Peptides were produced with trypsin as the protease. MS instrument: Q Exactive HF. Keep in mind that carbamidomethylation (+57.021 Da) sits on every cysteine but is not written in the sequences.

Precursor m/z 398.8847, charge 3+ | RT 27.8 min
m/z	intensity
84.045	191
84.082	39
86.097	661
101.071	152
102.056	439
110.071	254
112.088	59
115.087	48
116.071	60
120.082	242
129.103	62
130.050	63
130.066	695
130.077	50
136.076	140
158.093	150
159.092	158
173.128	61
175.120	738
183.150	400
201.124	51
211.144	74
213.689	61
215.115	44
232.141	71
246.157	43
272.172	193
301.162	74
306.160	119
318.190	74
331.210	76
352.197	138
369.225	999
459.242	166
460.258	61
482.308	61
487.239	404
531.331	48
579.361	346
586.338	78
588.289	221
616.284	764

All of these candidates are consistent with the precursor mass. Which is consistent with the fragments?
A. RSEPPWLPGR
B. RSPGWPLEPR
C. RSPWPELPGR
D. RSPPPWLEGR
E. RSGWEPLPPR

Answer: E, RSGWEPLPPR. Matching the b and y ions to the spectrum gives 2 for A, 2 for B, 2 for C, 2 for D and 8 for E.

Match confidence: 0.99
Annotated peaks: 175.12 (y1), 272.17 (y2), 369.23 (y3), 482.31 (y4), 579.36 (y5), 301.16 (b3), 487.24 (b4), 616.28 (b5), 158.09 (y1-NH3), 352.20 (y3-NH3), 588.29 (a5), 183.15 (int. PL-CO), 211.14 (int. PL), 84.05 (E-H2O immonium), 86.10 (L/I immonium), 102.06 (E immonium), 112.09 (R-NH3 immonium), 159.09 (W immonium)